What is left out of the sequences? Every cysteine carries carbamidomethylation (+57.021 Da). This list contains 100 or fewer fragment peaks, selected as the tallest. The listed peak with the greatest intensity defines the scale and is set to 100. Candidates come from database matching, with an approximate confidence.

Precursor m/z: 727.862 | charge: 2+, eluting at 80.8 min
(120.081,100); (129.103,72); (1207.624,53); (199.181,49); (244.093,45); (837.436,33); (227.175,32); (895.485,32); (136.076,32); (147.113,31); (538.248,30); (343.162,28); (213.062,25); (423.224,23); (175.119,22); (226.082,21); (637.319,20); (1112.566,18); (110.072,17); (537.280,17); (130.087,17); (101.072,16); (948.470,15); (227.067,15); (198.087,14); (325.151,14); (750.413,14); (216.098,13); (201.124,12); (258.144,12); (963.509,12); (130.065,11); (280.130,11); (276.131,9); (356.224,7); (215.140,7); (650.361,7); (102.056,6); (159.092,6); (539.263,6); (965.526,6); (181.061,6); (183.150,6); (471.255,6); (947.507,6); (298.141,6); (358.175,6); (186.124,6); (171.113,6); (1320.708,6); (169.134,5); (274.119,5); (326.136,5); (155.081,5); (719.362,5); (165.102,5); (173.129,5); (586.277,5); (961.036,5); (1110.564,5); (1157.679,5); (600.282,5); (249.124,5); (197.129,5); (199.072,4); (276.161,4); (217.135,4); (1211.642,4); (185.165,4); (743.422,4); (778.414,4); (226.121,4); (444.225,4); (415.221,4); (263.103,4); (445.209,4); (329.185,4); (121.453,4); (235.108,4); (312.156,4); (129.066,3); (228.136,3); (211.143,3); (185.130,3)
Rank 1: QDVFQSIVDFEK (99%)
Modified residues: none
Formula: C66H99N15O22
Calculated mass: 1453.7089 Da
Share of listed intensity explained: 52%
Cleavages seen: 8 of 11
Order taken from the database: Q1-D2, F4-Q5, F10-E11
Matched peaks: 101.072 -> a1; 102.056 -> imm. E; 120.081 -> imm. F; 129.103 -> y1-H2O; 130.087 -> y1-NH3; 147.113 -> y1; 173.129 -> int SI-CO; 201.124 -> int SI; 216.098 -> a2; 226.082 -> b2-H2O; 227.067 -> b2-NH3; 235.108 -> int DF-CO; 244.093 -> b2; 258.144 -> y2-H2O; 263.103 -> int DF; 325.151 -> b3-H2O; 326.136 -> b3-NH3; 329.185 -> int QSI; 343.162 -> b3; 415.221 -> int SIVD; 423.224 -> y3; 538.248 -> y4; 600.282 -> b5-H2O; 637.319 -> y5; 750.413 -> y6; 837.436 -> y7; 948.470 -> y8-NH3; 1112.566 -> y9; 1211.642 -> y10

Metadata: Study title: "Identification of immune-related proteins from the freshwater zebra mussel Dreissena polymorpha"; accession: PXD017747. The sample originates from Dreissena polymorpha. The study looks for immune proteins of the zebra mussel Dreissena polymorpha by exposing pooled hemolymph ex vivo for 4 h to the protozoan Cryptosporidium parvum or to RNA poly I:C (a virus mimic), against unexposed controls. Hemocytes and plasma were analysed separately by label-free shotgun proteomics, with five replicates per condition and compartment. Enzyme used for proteolysis: trypsin. Measurements were performed with Q Exactive HF as the instrument.